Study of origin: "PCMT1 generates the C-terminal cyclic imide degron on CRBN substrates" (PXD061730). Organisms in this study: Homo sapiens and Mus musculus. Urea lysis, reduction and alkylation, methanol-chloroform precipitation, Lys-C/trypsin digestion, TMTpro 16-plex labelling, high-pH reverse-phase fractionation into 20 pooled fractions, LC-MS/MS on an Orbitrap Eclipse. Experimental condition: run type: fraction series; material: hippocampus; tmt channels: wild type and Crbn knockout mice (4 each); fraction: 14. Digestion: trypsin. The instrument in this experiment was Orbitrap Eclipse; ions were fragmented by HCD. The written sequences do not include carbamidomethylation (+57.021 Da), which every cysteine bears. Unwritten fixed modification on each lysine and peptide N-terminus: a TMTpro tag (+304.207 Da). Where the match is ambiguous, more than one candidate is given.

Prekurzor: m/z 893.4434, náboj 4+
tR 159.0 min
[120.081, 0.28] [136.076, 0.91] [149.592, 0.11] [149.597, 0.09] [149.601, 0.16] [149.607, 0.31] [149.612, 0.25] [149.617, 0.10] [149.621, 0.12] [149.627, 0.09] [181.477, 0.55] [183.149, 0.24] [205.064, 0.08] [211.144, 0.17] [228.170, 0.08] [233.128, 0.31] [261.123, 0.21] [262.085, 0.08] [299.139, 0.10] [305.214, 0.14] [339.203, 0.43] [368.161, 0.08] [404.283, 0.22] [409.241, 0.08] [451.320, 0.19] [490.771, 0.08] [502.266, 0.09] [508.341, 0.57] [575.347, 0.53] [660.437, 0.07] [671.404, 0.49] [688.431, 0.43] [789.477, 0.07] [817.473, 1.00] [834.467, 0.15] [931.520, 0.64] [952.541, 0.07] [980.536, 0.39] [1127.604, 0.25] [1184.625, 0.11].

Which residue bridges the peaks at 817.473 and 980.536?
Delta = 163.063; match: tyrosine (Y) (residue mass 163.063).

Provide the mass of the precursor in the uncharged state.
Result 3569.744 Da; calc: (m/z − 1.00728) × 4.

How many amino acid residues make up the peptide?
The peptide has 25 residues.

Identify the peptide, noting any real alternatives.
- VGNIEYFGM(ox)GGYYGFPLQYYPYYGK [0.99]

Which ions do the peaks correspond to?
| m/z | ion |
|---|---|
| 120.081 | imm(F) |
| 136.076 | imm(Y) |
| 183.149 | internal-PL-CO |
| 205.064 | internal-GM(ox) |
| 211.144 | internal-PL |
| 233.128 | internal-YP-CO |
| 261.123 | internal-YP |
| 262.085 | internal-GM(ox)G |
| 305.214 | intact tag |
| 339.203 | internal-PLQ |
| 368.161 | internal-YFG |
| 404.283 | b1 |
| 451.320 | y1 |
| 502.266 | internal-PLQY |
| 508.341 | y2 |
| 575.347 | b3 |
| 660.437 | a4 |
| 671.404 | y3 |
| 688.431 | b4 |
| 789.477 | a5 |
| 817.473 | b5 |
| 834.467 | y4 |
| 931.520 | y5 |
| 952.541 | a6 |
| 980.536 | b6 |
| 1127.604 | b7 |
| 1184.625 | b8 |

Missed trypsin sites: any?
It has none.

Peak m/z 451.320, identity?
m/z 451.320 is y1: the last residue (K), charge 1+.

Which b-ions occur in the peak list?
b1, b3, b4, b5, b6, b7 and b8.

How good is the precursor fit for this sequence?
Theoretical m/z = 893.4449, thus error = -1.6 ppm.